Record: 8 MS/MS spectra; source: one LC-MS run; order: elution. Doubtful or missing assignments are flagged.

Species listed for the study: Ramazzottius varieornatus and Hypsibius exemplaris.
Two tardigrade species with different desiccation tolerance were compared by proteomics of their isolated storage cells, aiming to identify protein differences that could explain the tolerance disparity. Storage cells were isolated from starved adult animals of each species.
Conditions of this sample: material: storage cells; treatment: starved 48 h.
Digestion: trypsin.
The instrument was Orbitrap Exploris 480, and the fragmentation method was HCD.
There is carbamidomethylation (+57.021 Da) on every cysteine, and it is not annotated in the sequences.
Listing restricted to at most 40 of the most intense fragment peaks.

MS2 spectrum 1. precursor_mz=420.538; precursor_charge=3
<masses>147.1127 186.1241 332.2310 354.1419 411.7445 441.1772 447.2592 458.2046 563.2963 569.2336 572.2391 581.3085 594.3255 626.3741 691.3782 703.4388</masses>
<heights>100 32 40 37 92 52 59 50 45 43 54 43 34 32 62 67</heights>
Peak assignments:
ion	m/z
y1	147.1127
int GK	186.1241
y3	332.2310
b3-H2O	354.1419
b4	441.1772
y4	447.2592
b5	569.2336
y5	594.3255
y6	691.3782
Peptide matches: {"QDQS(-18.01)QPFDGKK": "55%", "QD(-18.01)QSQPFDGKK": "30%"}
Observed mass: 1258.592 Da

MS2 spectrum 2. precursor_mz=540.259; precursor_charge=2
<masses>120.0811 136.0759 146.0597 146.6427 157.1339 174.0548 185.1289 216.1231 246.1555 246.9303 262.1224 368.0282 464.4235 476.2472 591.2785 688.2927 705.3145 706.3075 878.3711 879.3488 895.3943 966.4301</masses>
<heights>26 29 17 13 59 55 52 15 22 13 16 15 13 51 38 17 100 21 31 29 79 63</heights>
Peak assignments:
ion	m/z
a2	157.1339
b2	185.1289
y2	246.1555
y4	476.2472
y5	591.2785
b6-NH3	688.2927
b6	705.3145
y7-NH3	878.3711
y7	895.3943
y8	966.4301
Peptide matches: {"IAW(+3.99)NDTEAR": "90%"}
Modifications: oxidation to kynurenine on W3; Molecular formula: C45H70N14O17; Calculated monoisotopic mass: 1078.5043 Da; Share of listed intensity explained: 66%; Organism: Hypsibius exemplaris; Observed mass: 1078.503 Da

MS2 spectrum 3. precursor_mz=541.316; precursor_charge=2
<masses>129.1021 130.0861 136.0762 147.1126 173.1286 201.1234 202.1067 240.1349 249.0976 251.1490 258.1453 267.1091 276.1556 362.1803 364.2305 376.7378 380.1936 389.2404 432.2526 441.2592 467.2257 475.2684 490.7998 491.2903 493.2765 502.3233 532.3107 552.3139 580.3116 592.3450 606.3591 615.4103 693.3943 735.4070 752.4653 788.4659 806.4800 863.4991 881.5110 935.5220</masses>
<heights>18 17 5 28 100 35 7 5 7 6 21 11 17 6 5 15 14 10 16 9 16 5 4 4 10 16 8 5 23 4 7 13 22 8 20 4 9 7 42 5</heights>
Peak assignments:
ion	m/z
y1-H2O	129.1021
y1-NH3	130.0861
y1	147.1126
a2	173.1286
b2	201.1234
int EH-H2O	249.0976
int HI	251.1490
y2-H2O	258.1453
int EH	267.1091
y2	276.1556
int EHI-H2O	362.1803
y6²⁺	376.7378
int EHI	380.1936
y3	389.2404
y7-H2O²⁺	432.2526
y7²⁺	441.2592
b4	467.2257
int EHII	493.2765
y4	502.3233
precursor-H2O²⁺	532.3107
a5	552.3139
b5	580.3116
y5	615.4103
b6	693.3943
y6	752.4653
b7-H2O	788.4659
b7	806.4800
y7-H2O	863.4991
y7	881.5110
b8	935.5220
Peptide matches: {"TVEHIIIEK": "99%"}
Modifications: none; Molecular formula: C49H84N12O15; Calculated monoisotopic mass: 1080.6179 Da; Share of listed intensity explained: 91%; Organism: Hypsibius exemplaris; Observed mass: 1080.617 Da

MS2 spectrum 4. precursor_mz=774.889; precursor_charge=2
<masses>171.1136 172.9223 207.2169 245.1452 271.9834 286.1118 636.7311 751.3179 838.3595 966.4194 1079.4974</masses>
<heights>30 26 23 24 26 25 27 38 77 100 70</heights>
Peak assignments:
ion	m/z
b2	171.1136
y7	751.3179
y8	838.3595
y9	966.4194
y10	1079.4974
Peptide matches: {"VAANLLQSSGSESER picked at isotope +1": "90%"}
Modifications: none; Molecular formula: C62H106N20O26; Calculated monoisotopic mass: 1546.7587 Da; Share of listed intensity explained: 67%; Organism: Hypsibius exemplaris; Observed mass: 1547.763 Da (M+1 peak)

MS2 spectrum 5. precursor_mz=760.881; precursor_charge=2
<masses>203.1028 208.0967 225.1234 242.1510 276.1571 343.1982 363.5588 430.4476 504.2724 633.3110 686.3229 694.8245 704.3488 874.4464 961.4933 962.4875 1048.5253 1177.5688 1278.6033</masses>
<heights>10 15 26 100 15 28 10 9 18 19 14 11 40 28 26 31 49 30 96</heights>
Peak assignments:
ion	m/z
b2-NH3	225.1234
b2	242.1510
y2	276.1571
b3	343.1982
y4	504.2724
y5	633.3110
y6-H2O	686.3229
y13-H2O²⁺	694.8245
y6	704.3488
y8	874.4464
y9	961.4933
y10	1048.5253
y11	1177.5688
y12	1278.6033
Peptide matches: {"LQTESSGIAEVEEK picked at isotope +1": "99%"}
Modifications: none; Molecular formula: C63H106N16O27; Calculated monoisotopic mass: 1518.7413 Da; Share of listed intensity explained: 87%; Observed mass: 1519.747 Da (M+1 peak)

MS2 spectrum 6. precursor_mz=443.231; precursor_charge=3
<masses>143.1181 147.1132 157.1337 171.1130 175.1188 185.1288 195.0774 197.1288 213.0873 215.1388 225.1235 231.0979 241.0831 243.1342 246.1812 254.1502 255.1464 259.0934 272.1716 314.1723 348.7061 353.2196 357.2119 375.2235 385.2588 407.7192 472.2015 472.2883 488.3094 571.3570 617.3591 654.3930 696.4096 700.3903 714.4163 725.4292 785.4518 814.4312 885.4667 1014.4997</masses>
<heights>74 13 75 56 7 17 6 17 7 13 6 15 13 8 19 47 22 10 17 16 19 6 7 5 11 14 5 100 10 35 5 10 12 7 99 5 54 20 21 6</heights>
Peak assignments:
ion	m/z
y1	147.1132
a2	157.1337
b2	185.1288
y2	246.1812
b3	314.1723
y3-H2O	357.2119
y3	375.2235
y7²⁺	407.7192
y4	488.3094
y5	617.3591
y6	700.3903
y7	814.4312
y8	885.4667
y9	1014.4997
Peptide matches: {"ALEEANT(-18.01)ELEVK": "85%", "ALEEANTE(-18.01)LEVK": "5%"}
Modifications: dehydration on T7; Molecular formula: C57H94N14O22; Calculated monoisotopic mass: 1326.6667 Da; Share of listed intensity explained: 26%; Organism: Homo sapiens; Observed mass: 1326.671 Da

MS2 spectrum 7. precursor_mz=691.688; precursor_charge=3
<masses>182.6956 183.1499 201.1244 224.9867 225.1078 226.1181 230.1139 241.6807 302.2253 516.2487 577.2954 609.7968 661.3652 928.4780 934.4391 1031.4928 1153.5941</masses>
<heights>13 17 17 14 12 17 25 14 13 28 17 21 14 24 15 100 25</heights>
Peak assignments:
ion	m/z
b2	230.1139
y9²⁺	516.2487
b9	928.4780
y8	934.4391
y9	1031.4928
Peptide matches: {"TQVAIASQELPEDLAETEK picked at isotope +1": "60%"}
Observed mass: 2072.042 Da (M+1 peak)

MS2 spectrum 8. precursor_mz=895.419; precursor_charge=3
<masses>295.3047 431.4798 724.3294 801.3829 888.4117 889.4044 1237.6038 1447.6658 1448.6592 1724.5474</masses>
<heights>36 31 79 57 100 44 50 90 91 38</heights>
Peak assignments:
ion	m/z
y12²⁺	724.3294
y6	801.3829
y7	888.4117
precursor-H2O³⁺	889.4044
b11	1237.6038
y12	1447.6658
y12 13C	1448.6592
Peptide matches: {"EGETYTSKLEVPSNNFSSTW(+31.99)TFK": "35%"}
Observed mass: 2683.235 Da